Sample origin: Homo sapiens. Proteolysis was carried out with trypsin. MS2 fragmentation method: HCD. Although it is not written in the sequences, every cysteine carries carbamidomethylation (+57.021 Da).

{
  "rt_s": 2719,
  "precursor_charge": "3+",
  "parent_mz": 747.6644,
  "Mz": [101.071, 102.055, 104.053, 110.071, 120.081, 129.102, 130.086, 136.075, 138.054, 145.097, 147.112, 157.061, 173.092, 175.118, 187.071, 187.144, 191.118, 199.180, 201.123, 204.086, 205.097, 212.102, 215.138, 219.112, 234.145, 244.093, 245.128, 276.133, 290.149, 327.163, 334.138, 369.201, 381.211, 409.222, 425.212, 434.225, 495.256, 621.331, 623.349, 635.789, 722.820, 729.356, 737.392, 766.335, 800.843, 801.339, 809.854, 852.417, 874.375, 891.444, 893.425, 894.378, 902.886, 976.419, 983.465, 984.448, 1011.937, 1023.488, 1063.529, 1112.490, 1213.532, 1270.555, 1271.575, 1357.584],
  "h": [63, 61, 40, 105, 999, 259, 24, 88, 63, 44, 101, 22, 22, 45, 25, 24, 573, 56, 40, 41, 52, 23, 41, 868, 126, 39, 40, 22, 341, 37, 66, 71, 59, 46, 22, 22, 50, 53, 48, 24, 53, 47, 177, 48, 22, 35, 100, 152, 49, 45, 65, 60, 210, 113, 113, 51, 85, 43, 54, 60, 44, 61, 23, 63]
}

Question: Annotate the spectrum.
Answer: 147.112 [y(1) +K], 234.145 [y(2) +S], 381.211 [y(3) +F], 495.256 [y(4) +N], 623.349 [y(5) +K], 737.392 [y(6) +N], 369.201 [y(6)++], 852.417 [y(7) +N[Deamidated]], 983.465 [y(8) +M], 1112.490 [y(9) +E], 1270.555 [y(11) +GT], 635.789 [y(11)++], 1357.584 [y(12) +S], 722.820 [y(13)++ +S], 766.335 [y(14)++ +S], 809.854 [y(15)++ +S], 874.375 [y(16)++ +E], 902.886 [y(17)++ +G], 976.419 [y(18)++ +F], 1011.937 [y(19)++ +A], 219.112 [b(2) +FA], 290.149 [b(3) +A], 129.102 [y(1)-H2O], 130.086 [y(1)-NH3], 800.843 [y(15)-H2O++], 801.339 [y(15)-NH3++], 894.378 [y(17)-NH3++], 191.118 [a(2)], 187.071 [int(GE)], 205.097 [int(FG)], 276.133 [int(AFG)], 334.138 [int(FGE)], 102.055 [E immonium], 104.053 [M immonium], 120.081 [F immonium]

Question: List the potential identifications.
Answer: FAAFGESSSSGTEMN[Deamidated]NKNFSK (almost certain)

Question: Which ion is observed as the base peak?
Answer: Peak at m/z 120.081, assigned F immonium: the immonium ion of phenylalanine.

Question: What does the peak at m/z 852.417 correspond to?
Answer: The peak at m/z 852.417 is y(7): the last 7 residues (NNKNFSK), charge 1+.